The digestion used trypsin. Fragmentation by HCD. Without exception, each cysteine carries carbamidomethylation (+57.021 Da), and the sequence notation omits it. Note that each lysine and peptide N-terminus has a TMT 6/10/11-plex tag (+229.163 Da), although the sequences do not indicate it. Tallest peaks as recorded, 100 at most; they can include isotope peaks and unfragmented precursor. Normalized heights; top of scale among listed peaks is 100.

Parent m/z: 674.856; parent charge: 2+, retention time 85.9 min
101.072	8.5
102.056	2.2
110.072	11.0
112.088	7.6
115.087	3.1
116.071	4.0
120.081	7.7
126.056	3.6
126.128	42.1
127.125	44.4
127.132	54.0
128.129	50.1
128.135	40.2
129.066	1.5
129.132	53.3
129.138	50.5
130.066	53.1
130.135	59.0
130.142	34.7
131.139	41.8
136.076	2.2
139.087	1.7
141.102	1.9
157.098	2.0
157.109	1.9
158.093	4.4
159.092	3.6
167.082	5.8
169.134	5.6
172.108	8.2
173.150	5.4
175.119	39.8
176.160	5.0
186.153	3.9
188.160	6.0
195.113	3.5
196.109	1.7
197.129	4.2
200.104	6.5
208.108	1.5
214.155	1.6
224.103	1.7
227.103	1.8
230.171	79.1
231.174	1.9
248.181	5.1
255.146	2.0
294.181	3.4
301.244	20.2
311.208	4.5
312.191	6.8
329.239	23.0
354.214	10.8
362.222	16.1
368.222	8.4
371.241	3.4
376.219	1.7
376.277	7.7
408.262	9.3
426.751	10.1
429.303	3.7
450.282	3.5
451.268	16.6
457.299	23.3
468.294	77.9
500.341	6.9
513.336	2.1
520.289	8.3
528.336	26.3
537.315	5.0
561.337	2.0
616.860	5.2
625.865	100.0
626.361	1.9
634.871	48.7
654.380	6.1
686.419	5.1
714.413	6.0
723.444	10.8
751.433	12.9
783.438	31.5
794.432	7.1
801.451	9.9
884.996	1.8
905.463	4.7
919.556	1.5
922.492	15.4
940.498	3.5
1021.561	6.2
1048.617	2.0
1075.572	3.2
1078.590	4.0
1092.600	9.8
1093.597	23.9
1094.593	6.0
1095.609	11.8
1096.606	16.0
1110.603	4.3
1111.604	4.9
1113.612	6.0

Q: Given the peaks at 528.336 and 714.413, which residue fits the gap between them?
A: Gap 186.077: tryptophan (W), residue mass 186.079.

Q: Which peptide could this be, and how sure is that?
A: {"VQAWS[Phospho]PPVR": "99%"}

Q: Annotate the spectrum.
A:
101.072 immonium Q
112.088 immonium R-17
126.128 reporter ion
127.125 reporter ion
127.132 reporter ion
128.129 reporter ion
128.135 reporter ion
129.132 reporter ion
129.138 reporter ion
130.135 reporter ion
130.142 reporter ion
131.139 reporter ion
157.109 y(1)-18
158.093 y(1)-17
159.092 immonium W
169.134 int PV-28
172.108 int QA-28
175.119 y(1)
195.113 int PP
197.129 int PV
200.104 int QA
230.171 intact tag
231.174 intact tag isotope
294.181 int PPV
301.244 a(1)
329.239 b(1)
354.214 y(3)-17
371.241 y(3)
429.303 a(2)
450.282 y(4)-18
451.268 y(4)-17
457.299 b(2)
468.294 y(4)
500.341 a(3)
528.336 b(3)
537.315 y(5)-98
625.865 precursor-98(2+)
626.361 precursor-98(2+) isotope
686.419 a(4)
714.413 b(4)
783.438 b(5)-98
794.432 y(7)-98
922.492 y(8)-98

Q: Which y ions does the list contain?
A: y1, y3 and y4.

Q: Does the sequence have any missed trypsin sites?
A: Zero missed sites.